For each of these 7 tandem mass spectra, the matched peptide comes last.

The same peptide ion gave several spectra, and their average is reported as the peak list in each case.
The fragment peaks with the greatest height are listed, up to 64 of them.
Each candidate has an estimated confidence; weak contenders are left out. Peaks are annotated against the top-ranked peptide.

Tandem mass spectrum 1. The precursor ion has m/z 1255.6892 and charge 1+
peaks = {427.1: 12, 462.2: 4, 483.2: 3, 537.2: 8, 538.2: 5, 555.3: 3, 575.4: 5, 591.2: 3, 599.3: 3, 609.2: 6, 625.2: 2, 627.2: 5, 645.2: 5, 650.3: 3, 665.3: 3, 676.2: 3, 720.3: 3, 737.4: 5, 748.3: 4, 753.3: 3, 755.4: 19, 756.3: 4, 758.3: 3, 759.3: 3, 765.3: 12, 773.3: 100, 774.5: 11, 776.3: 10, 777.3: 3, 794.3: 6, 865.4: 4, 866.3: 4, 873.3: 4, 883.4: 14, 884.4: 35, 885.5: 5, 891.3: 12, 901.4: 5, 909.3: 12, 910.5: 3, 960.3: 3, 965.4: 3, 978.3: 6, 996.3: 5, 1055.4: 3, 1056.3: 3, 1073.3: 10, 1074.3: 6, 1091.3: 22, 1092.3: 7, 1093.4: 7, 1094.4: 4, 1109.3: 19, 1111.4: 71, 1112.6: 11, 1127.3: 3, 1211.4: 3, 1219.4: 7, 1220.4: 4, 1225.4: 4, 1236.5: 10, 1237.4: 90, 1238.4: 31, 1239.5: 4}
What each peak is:
y7 773.3
y10 1111.4
b9 909.3
b11 1109.3
y7-H2O 755.4
y8-H2O 883.4
y8-NH3 884.4
b8-H2O 776.3
b9-H2O 891.3
b10-H2O 978.3
b11-H2O 1091.3
parent-H2O 1237.4
y7-H2O iso1 756.3
b8-H2O iso1 777.3
y8-NH3 iso1 885.5
b11-H2O iso1 1092.3
y10 iso1 1112.6
Sequence: GSPIQPTLDSLK
Match confidence: confident, 99%
Share of listed intensity explained: 64%
Protein's organism: Escherichia coli
Stretches of unproven order: G1-S2, P3-Q5, P6-D9, S10-L11

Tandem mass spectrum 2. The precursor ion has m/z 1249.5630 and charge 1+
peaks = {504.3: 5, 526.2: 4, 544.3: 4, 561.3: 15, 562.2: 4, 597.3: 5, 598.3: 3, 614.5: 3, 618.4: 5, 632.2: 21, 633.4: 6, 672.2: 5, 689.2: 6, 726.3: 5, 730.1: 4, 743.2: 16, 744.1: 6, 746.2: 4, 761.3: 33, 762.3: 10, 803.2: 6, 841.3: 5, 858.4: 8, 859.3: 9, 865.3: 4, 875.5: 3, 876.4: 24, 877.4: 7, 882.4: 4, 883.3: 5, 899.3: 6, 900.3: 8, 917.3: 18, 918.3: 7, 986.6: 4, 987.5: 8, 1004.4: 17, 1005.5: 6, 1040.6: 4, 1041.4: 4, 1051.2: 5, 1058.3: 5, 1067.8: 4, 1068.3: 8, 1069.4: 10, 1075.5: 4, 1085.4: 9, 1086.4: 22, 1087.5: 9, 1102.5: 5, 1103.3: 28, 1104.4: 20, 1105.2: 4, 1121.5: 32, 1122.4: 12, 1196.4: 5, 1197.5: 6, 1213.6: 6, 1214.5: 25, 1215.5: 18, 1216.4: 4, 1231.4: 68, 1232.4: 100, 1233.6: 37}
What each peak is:
y5 561.3
y6 632.2
y7 761.3
y8 876.4
y9 1004.4
b9 917.3
b10 1103.3
y7-H2O 743.2
y8-H2O 858.4
y8-NH3 859.3
b9-H2O 899.3
b10-H2O 1085.4
parent-H2O 1231.4
parent-NH3 1232.4
y5 iso1 562.2
y7-H2O iso1 744.1
y7 iso1 762.3
y8 iso1 877.4
b9 iso1 918.3
y9 iso1 1005.5
b10 iso1 1104.4
Sequence: MNKDEAGGNWK
Match confidence: confident, 99%
Share of listed intensity explained: 56%
Protein's organism: Escherichia coli
Stretches of unproven order: M1-N2, G7-N9

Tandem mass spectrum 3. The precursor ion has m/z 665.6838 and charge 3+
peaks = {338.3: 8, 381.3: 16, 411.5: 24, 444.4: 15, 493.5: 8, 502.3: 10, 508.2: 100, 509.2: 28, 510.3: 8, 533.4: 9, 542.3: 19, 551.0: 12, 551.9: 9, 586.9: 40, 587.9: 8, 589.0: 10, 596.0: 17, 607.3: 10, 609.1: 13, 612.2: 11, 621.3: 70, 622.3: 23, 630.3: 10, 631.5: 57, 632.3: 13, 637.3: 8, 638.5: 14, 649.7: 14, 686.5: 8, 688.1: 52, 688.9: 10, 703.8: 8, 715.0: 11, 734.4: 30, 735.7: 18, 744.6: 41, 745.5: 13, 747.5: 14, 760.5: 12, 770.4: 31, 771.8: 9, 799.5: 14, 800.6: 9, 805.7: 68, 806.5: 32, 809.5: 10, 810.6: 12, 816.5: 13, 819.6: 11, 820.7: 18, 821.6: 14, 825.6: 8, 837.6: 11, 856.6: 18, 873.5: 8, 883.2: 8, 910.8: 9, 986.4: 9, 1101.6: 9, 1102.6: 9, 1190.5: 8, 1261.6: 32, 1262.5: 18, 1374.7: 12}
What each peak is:
y3 508.2
y4 621.3
y5 734.4
y13^2+ 703.8
y14^2+ 747.5
y16^2+ 856.6
b5 502.3
b9 816.5
b13 1190.5
b13^2+ 596.0
b14 1261.6
b14^2+ 631.5
b15 1374.7
b15^2+ 688.1
b16^2+ 744.6
b17^2+ 837.6
b4-NH3 338.3
b13-H2O^2+ 586.9
y3 iso1 509.2
y4 iso1 622.3
b14 iso1 1262.5
Sequence: IGIAFSGGLDTSAALLWM(ox)R
Match confidence: confident, 99%
Share of listed intensity explained: 51%
Protein's organism: Escherichia coli
Stretches of unproven order: I1-I3, A4-F5, G7-L9, D10-A13, M18-R19

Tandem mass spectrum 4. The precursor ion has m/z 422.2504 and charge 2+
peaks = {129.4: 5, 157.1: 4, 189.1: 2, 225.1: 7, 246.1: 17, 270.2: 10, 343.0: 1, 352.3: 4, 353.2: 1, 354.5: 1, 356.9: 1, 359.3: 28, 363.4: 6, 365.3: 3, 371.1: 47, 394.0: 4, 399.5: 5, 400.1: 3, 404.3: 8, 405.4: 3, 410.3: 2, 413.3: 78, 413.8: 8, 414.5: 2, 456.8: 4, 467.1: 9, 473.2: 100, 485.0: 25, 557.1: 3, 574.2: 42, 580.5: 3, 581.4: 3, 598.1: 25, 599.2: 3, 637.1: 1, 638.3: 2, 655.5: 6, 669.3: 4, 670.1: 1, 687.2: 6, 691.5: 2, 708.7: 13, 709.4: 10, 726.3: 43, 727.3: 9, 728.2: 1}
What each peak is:
y2 189.1
y3 246.1
y4 359.3
y5 473.2
y6 574.2
y7 687.2
b2 157.1
b3 270.2
b4 371.1
b5 485.0
b6 598.1
b8 726.3
y7-H2O 669.3
b5-H2O 467.1
b7-NH3 638.3
b8-NH3 709.4
parent-H2O^2+ 413.3
b6 iso1 599.2
b8 iso1 727.3
Sequence: GVLTNLGAV
Match confidence: confident, 99%
Share of listed intensity explained: 82%
Protein's organism: Escherichia coli
Stretches of unproven order: G1-V2

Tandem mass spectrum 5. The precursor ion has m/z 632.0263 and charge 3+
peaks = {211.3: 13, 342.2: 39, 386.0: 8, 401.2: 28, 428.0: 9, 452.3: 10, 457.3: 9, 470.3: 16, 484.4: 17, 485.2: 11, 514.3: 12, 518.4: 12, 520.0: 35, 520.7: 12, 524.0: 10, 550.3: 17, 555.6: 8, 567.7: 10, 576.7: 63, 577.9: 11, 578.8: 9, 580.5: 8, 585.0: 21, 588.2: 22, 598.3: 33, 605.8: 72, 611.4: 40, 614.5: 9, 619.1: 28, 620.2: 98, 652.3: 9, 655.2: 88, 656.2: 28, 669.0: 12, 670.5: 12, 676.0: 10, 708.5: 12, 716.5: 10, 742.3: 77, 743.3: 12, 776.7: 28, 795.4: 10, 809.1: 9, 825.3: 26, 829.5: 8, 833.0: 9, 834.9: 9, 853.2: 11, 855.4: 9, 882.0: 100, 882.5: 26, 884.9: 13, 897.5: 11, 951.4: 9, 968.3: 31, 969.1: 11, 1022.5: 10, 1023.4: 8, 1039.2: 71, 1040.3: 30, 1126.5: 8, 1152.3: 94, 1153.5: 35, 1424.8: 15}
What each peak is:
y3 342.2
y4 470.3
y5 598.3
y6 655.2
y7 742.3
y8 855.4
y11^2+ 555.6
y17^2+ 834.9
b9 897.5
b10 968.3
b11 1039.2
b11^2+ 520.0
b12 1152.3
b12^2+ 576.7
b13^2+ 620.2
b15 1424.8
b18^2+ 882.0
b12-H2O^2+ 567.7
b13-H2O^2+ 611.4
b16^2+ or y16^2+ 776.7
b17^2+ or y17-H2O^2+ 825.3
y6 iso1 656.2
y7 iso1 743.3
b11 iso1 1040.3
b12 iso1 1153.5
Sequence: LLDNAAADLAAISGQKPLI
Match confidence: confident, 99%
Share of listed intensity explained: 65%
Protein's organism: Escherichia coli
Stretches of unproven order: D3-D8, P17-L18

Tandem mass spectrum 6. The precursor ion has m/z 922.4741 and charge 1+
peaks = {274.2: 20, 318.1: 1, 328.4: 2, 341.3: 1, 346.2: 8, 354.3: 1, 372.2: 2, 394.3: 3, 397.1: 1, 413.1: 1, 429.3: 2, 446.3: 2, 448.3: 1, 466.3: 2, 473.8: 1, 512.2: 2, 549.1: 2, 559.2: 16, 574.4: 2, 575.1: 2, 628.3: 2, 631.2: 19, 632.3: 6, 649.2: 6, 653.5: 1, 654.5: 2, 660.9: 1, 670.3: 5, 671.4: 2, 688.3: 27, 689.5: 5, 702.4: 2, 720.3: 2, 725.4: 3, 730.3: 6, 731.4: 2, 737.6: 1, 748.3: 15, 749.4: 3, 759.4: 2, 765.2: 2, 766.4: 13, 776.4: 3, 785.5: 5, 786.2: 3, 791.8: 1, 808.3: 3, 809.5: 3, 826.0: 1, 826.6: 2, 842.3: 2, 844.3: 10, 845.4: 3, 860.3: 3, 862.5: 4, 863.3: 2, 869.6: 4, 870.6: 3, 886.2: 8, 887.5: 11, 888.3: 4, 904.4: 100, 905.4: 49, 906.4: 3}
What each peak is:
y2 274.2
y5 559.2
y6 688.3
b7 748.3
b6-H2O 631.2
parent-H2O 904.4
b6-H2O iso1 632.3
b7 iso1 749.4
Sequence: HPEIGDVR
Match confidence: confident, 99%
Share of listed intensity explained: 48%
Protein's organism: Escherichia coli
Stretches of unproven order: H1-P2, I4-D6

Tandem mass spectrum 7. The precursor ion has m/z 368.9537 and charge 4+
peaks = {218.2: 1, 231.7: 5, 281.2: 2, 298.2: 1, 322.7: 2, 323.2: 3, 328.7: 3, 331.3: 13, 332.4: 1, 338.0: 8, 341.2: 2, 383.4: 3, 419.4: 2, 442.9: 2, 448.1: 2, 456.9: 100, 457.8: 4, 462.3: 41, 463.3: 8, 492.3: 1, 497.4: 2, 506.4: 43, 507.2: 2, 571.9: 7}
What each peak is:
y3 331.3
y4 462.3
y4^2+ 231.7
b7^2+ 383.4
b8^2+ 456.9
b9^2+ 506.4
b9^3+ 338.0
b10^2+ 571.9
b9-H2O^2+ 497.4
y4 iso1 463.3
Sequence: KVHGDIDFVMLAK
Match confidence: confident, 99%
Share of listed intensity explained: 89%
Protein's organism: Escherichia coli
Stretches of unproven order: K1-D7, L11-K13

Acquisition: In terms of species, the sample is from Escherichia coli. Peptides were fragmented with CID. Fragment tolerance: 0.5 m/z.